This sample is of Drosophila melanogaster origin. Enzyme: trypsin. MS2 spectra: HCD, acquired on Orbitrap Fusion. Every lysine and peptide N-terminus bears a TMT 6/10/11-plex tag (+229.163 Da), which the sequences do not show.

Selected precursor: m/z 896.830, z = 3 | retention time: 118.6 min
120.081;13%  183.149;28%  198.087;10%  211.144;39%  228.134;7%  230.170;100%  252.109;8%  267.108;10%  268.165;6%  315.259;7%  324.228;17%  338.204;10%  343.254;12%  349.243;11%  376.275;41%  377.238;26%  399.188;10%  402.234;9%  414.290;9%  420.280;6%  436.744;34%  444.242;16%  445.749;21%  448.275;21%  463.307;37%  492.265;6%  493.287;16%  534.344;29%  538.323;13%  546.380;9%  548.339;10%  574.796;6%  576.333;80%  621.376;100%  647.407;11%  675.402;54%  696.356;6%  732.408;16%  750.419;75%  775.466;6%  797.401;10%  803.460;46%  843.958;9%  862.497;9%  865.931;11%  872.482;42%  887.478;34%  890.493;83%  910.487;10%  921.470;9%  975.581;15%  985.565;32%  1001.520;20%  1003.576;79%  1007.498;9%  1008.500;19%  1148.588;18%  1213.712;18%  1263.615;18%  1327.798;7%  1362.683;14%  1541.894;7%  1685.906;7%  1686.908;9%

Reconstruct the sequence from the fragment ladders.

Precursor at m/z 896.830 and 3+, hence neutral mass 2687.468 Da.

Series: y; read from: C-terminus; start: water plus a proton (19.018):
y1 376.275: +357.257 = K(+229.16)
y2 463.307: +87.032 = S
y3 534.344: +71.037 = A
y4 621.376: +87.032 = S
y5 750.419: +129.043 = E
y6 887.478: +137.059 = H
y7 1001.520: +114.042 = N
y8 1148.588: +147.068 = F
y9 1263.615: +115.027 = D
y10 1362.683: +99.068 = V
y(n) 1685.906: +323.223 = a stretch of undetermined residues
Taking the last y ion from MH+ leaves 1002.57 = a stretch of undetermined residues

b series | from N-terminus | start H+ (1.007):
b1 377.238: +376.231 = F with the terminal +229.16
b2 448.275: +71.037 = A
b3 576.333: +128.058 = Q
b4 675.402: +99.069 = V
b5 803.460: +128.058 = Q
b6 890.493: +87.033 = S
b7 1003.576: +113.083 = L/I
b9 1213.712: +210.136 = maybe L/I + P; order not shown

b 1213.712 plus y 1362.683 differs from the neutral mass plus two protons by 113.09 = L/I

What the steps support is FAQVQSL[210.136]LVDFNHESASK; they leave the rest open. Mass does not tell L from I, so L stands for either.

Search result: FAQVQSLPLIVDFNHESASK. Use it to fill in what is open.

PL weighs 210.137, for the gap of 210.136.
Total: 2687.469 Da calculated, 2687.468 Da from the precursor.

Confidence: 99%
Ions assigned: 120.081 [immonium F]; 183.149 [internal LP-CO]; 211.144 [internal LP]; 228.134 [internal QV]; 230.170 [tag ion]; 252.109 [internal NH]; 267.108 [internal HE]; 324.228 [internal LPL]; 349.243 [a1]; 376.275 [y1]; 377.238 [b1]; 420.280 [a2]; 444.242 [y6^2]; 448.275 [b2]; 463.307 [y2]; 534.344 [y3]; 538.323 [internal PLIVD]; 548.339 [a3]; 574.796 [y8^2]; 576.333 [b3]; 621.376 [y4]; 647.407 [a4]; 675.402 [b4]; 732.408 [y5-H2O]; 750.419 [y5]; 775.466 [a5]; 803.460 [b5]; 862.497 [a6]; 872.482 [b6-H2O]; 887.478 [y6]; 890.493 [b6]; 975.581 [a7]; 985.565 [b7-H2O]; 1001.520 [y7]; 1003.576 [b7]; 1148.588 [y8]; 1213.712 [b9]; 1263.615 [y9]; 1362.683 [y10]; 1685.906 [y13]; 1686.908 [y13 isotope]